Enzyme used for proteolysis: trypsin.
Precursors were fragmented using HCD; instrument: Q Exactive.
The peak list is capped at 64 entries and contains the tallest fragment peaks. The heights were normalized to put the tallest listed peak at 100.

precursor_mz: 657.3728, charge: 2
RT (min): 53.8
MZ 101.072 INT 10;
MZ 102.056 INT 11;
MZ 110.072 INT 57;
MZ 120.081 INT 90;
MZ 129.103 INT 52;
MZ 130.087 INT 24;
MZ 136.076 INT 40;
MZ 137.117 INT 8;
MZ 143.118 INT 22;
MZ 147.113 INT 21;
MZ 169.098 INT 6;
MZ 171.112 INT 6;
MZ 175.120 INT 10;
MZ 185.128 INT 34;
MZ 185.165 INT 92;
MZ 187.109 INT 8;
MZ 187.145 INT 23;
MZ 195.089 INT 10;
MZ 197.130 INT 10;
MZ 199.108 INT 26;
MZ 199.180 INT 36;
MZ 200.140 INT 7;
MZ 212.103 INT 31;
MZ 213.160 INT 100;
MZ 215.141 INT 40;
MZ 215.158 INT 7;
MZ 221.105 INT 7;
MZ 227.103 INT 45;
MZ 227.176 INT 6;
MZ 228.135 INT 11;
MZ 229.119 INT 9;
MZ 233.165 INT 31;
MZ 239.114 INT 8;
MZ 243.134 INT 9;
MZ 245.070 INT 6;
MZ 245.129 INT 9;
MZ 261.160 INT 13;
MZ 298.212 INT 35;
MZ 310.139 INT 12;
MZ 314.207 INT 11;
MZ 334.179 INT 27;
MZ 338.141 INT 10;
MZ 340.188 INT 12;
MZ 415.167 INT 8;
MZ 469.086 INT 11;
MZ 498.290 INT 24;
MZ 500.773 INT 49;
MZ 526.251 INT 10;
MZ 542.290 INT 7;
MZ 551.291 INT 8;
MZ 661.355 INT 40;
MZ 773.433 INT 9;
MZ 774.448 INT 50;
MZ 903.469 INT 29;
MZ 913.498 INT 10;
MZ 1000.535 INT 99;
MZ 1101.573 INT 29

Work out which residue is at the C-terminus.
Arginine [R].

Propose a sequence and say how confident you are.
* VLTPELYAELR(+10.01) (99%)

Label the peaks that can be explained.
- y1, 185.128
- y2, 298.212
- y4, 498.290
- y5, 661.355
- y6, 774.448
- y7, 903.469
- y8, 1000.535
- y8++, 500.773
- y9, 1101.573
- y9++, 551.291
- b2, 213.160
- b3, 314.207
- y9-H2O++, 542.290
- a2, 185.165
- internal-TP-CO, 171.112
- internal-LT-CO, 187.145
- internal-LT-H2O, 197.130
- internal-TP, 199.108
- internal-LT, 215.141
- internal-PE, 227.103
- internal-EL, 243.134
- internal-PEL, 340.188
- imm(E), 102.056
- imm(Y), 136.076